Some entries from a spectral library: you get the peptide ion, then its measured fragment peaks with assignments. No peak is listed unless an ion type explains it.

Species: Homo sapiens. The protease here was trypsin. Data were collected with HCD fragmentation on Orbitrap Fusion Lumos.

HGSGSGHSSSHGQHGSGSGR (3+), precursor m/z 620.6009
m/z 110.072 intensiteit 999 "imm H", m/z 167.093 intensiteit 82 "a2"
m/z 175.120 intensiteit 23 "y1", m/z 195.088 intensiteit 408 "b2"
m/z 225.099 intensiteit 15 "internal HS", m/z 232.142 intensiteit 13 "y2"
m/z 282.121 intensiteit 26 "b3", m/z 329.156 intensiteit 41 "y7^2"
m/z 426.176 intensiteit 18 "b5", m/z 455.204 intensiteit 19 "a6"
m/z 463.227 intensiteit 52 "y5", m/z 465.185 intensiteit 19 "b6-H2O"
m/z 483.200 intensiteit 20 "b6", m/z 490.227 intensiteit 26 "y10^2"
m/z 520.249 intensiteit 192 "y6", m/z 602.251 intensiteit 16 "b13^2"
m/z 614.599 intensiteit 74 "prec-H2O^3", m/z 657.310 intensiteit 121 "y7"
m/z 690.286 intensiteit 17 "b15-H2O^2", m/z 785.364 intensiteit 26 "y8"
m/z 789.844 intensiteit 21 "y17^2", m/z 833.362 intensiteit 66 "y18^2"
m/z 834.351 intensiteit 17 "b19-H2O^2", m/z 842.390 intensiteit 111 "y9"
m/z 853.366 intensiteit 21 "y19-NH3^2", m/z 861.868 intensiteit 112 "y19^2"
m/z 863.349 intensiteit 19 "b10-H2O"
Confidence: firm

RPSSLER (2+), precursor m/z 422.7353
m/z 102.056 intensiteit 174 "imm E", m/z 112.087 intensiteit 374 "imm R-NH3"
m/z 157.109 intensiteit 391 "y1-H2O", m/z 158.093 intensiteit 183 "y1-NH3"
m/z 175.119 intensiteit 999 "y1", m/z 237.135 intensiteit 30 "b2-NH3"
m/z 254.162 intensiteit 31 "b2", m/z 344.685 intensiteit 94 "y6^2"
m/z 413.730 intensiteit 174 "prec-H2O^2", m/z 414.224 intensiteit 494 "prec-NH3^2"
m/z 428.226 intensiteit 80 "b4", m/z 513.318 intensiteit 76 "a5"
m/z 541.310 intensiteit 153 "b5", m/z 591.310 intensiteit 131 "y5"
m/z 642.358 intensiteit 134 "a6", m/z 653.325 intensiteit 31 "b6-NH3"
m/z 670.353 intensiteit 276 "b6", m/z 688.363 intensiteit 551 "y6"
Confidence: firm

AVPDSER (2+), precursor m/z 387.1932
m/z 102.056 intensiteit 67 "imm E", m/z 143.118 intensiteit 999 "a2"
m/z 158.092 intensiteit 38 "y1-NH3", m/z 171.113 intensiteit 255 "b2"
m/z 175.120 intensiteit 347 "y1", m/z 185.093 intensiteit 115 "internal PD-CO"
m/z 213.087 intensiteit 66 "internal PD", m/z 302.141 intensiteit 529 "y5^2"
m/z 391.195 intensiteit 343 "y3", m/z 506.223 intensiteit 455 "y4"
m/z 603.274 intensiteit 613 "y5"
Confidence: good

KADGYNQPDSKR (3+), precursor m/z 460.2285
m/z 101.072 intensiteit 491 "imm Q", m/z 136.076 intensiteit 979 "imm Y"
m/z 175.120 intensiteit 499 "y1", m/z 213.088 intensiteit 79 "internal PD"
m/z 243.109 intensiteit 87 "internal NQ", m/z 301.667 intensiteit 130 "y5^2"
m/z 325.152 intensiteit 83 "b6^2", m/z 355.164 intensiteit 81 "b4-NH3"
m/z 372.190 intensiteit 169 "b4", m/z 390.248 intensiteit 370 "y3"
m/z 505.277 intensiteit 209 "y4", m/z 535.251 intensiteit 270 "b5"
m/z 602.327 intensiteit 999 "y5", m/z 632.266 intensiteit 126 "b6-NH3"
m/z 649.296 intensiteit 131 "b6", m/z 713.357 intensiteit 97 "y6-NH3"
Confidence: firm